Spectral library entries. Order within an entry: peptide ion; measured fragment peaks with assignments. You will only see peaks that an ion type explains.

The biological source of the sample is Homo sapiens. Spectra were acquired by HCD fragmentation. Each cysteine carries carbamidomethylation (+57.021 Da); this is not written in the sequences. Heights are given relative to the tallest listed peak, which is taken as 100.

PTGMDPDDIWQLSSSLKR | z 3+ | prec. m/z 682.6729
159.0919 79 W immonium
171.1132 36 a2
175.1195 39 y1
199.1088 22 b2
213.0877 7 internal DP
242.1507 7 internal QL
256.1300 31 b3
315.1469 10 internal WQ
328.1151 30 internal DPD
405.1472 6 internal TGMD
441.1971 6 internal PDDI
450.7643 6 y8-H2O++
502.1972 62 b5
503.3344 8 y4
552.8137 9 y9++
590.3637 38 y5
609.3550 7 y10++
658.3505 5 y11-NH3++
677.3985 100 y6
772.9091 53 y13++
790.4783 85 y7
829.2991 42 b8
895.9427 9 y15++
901.5171 7 y8-NH3
918.5366 72 y8
924.4641 20 y16++
924.9593 36 y16++ 13C
942.3799 51 b9
974.9763 29 y17++
1104.6223 38 y9
1217.7047 8 y10
Match confidence: high

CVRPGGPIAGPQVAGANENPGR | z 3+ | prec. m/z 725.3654
226.1183 26 internal PQ
283.1417 9 internal GPQ
329.1911 10 y3
416.2092 7 b3
443.2360 10 y4
454.7430 6 b9++
555.2495 20 y5-NH3
595.8073 24 b12++
605.3033 19 y12++
645.3444 19 b13++
686.3206 6 y6
757.3619 8 y7
814.3797 100 y8
837.4351 25 b8
885.4200 99 y9
908.4716 43 b9
965.5028 56 b10
966.4874 12 y10-H2O
984.4926 10 y10
1266.6127 9 y13
Match confidence: high

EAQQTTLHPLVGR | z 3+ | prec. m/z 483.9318
110.0716 21 H immonium
173.0921 7 a2
175.1195 4 y1
183.0762 17 b2-H2O
183.1489 9 internal PL-CO
200.1031 7 internal AQ
211.1440 3 internal PL
232.1405 3 y2
251.1497 9 internal LH
271.1759 13 y5++
311.1337 23 b3-H2O
328.1616 2 internal AQQ
331.2054 13 y3
339.7051 14 y6++
352.1979 7 internal TLH
444.2923 9 y4
446.7734 8 y8++
453.2450 2 internal TTLH
497.2946 11 y9++
541.3455 100 y5
552.3228 4 y10-H2O++
552.8150 13 y10-NH3++
616.3496 2 y11-H2O++
616.8360 3 y11-NH3++
678.4040 22 y6
791.4894 4 y7
892.5355 7 y8
Match confidence: high

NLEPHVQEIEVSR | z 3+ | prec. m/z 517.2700
102.0554 26 E immonium
110.0716 32 H immonium
175.1190 20 y1
200.1394 100 a2
207.1241 9 internal PH-CO
209.1400 13 internal HV-CO
211.1079 21 b2-NH3
215.1395 11 internal LE-CO
228.1343 28 b2
235.1190 55 internal PH
237.1348 18 internal HV
243.1336 7 internal LE
262.1512 14 y2
334.1903 11 internal PHV
346.1510 16 internal EPH-H2O
357.1769 8 b3
361.2191 29 y3
364.1617 8 internal EPH
462.2453 7 internal PHVQ
490.2621 49 y4
548.7912 62 y9++
588.3118 7 y10-H2O++
588.8107 7 y10-H2O++ 13C
591.2891 12 b5
597.3173 97 y10++
603.3477 22 y5
652.8333 57 y11-H2O++
661.8379 7 y11++
732.3885 30 y6
843.4171 10 y7-NH3
860.4479 68 y7
959.5153 52 y8
1096.5696 11 y9
Match confidence: high